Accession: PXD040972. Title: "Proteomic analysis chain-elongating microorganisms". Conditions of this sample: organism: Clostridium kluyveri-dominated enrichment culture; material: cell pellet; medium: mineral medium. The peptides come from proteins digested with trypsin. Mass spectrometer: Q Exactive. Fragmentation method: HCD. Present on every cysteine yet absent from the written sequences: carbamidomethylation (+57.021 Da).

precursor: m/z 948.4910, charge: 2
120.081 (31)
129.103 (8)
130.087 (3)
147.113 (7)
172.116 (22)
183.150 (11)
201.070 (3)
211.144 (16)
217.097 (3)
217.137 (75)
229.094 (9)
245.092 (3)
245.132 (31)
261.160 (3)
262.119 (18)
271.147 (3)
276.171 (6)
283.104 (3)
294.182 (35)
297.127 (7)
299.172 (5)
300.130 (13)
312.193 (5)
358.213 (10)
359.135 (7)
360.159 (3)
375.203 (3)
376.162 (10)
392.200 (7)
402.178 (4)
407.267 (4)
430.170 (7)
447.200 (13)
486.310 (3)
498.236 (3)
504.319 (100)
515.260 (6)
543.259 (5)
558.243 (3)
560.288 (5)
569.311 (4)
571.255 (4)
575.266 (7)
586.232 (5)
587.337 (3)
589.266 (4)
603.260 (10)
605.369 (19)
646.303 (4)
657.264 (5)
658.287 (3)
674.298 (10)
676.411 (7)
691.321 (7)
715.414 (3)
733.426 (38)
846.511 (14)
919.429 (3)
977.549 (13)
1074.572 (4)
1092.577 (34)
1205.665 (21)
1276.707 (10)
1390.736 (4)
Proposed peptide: MIFNNAIDMIGATPLFK (confidence 99%)
Modified residues: none; Molecular formula: C87H138N20O23S2; Theoretical neutral mass: 1894.9685 Da; Precursor mass error: -0.6 ppm; Cleavages seen: 15 of 16; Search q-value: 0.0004; Neutral mass: 1894.967 Da; Residues the ladder does not order: M1-I2
Ions assigned:
* 120.081 = immonium F
* 129.103 = y1-H2O
* 130.087 = y1-NH3
* 147.113 = y1
* 183.150 = int PL-CO
* 211.144 = int PL
* 217.137 = a2
* 229.094 = int NN
* 245.132 = b2
* 261.160 = int IF
* 262.119 = int FN
* 276.171 = y2-H2O
* 294.182 = y2
* 299.172 = int NAI
* 300.130 = int NNA
* 312.193 = int TPL
* 358.213 = int PLF
* 360.159 = int IDM
* 375.203 = int IFN
* 376.162 = int FNN
* 392.200 = b3
* 407.267 = y3
* 447.200 = int FNNA
* 486.310 = y4-H2O
* 504.319 = y4
* 603.260 = b5-NH3
* 605.369 = y5
* 674.298 = b6-NH3
* 676.411 = y6
* 691.321 = b6
* 715.414 = y7-H2O
* 733.426 = y7
* 846.511 = y8
* 919.429 = b8
* 977.549 = y9
* 1074.572 = y10-H2O
* 1092.577 = y10
* 1205.665 = y11
* 1276.707 = y12
* 1390.736 = y13